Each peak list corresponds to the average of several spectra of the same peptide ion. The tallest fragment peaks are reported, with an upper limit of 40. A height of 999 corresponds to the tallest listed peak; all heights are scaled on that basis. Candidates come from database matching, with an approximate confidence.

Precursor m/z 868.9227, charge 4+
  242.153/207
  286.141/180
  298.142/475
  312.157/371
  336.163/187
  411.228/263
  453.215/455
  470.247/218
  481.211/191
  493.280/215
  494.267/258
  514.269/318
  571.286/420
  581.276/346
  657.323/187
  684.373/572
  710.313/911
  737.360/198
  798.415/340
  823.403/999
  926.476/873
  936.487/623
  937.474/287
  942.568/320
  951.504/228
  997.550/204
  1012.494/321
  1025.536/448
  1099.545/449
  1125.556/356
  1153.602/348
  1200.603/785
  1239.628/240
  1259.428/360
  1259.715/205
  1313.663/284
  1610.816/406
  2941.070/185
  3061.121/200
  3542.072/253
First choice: RIEDGINQVQC[Carbamidomethyl]SVAEYPEAITYLLEQYDR, 0.99
Molecular formula: C151H234N40O52S
Monoisotopic mass: 3471.6616 Da
Explained intensity: 67%
Cleavages seen: 16 of 28
Taxon: Escherichia coli
Annotation: 453.215 = y3, 581.276 = y4, 710.313 = y5, 823.403 = y6, 936.487 = y7, 1099.545 = y8, 1200.603 = y9, 1610.816 = y13, 514.269 = b4, 571.286 = b5, 286.141 = b5 2+, 684.373 = b6, 798.415 = b7, 926.476 = b8, 1025.536 = b9, 1153.602 = b10, 1313.663 = b11, 657.323 = b11 2+, 997.550 = a9, 298.142 = int. PEA, 411.228 = int. PEAI

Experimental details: The sample material stems from Escherichia coli. Fragmentation was carried out by HCD.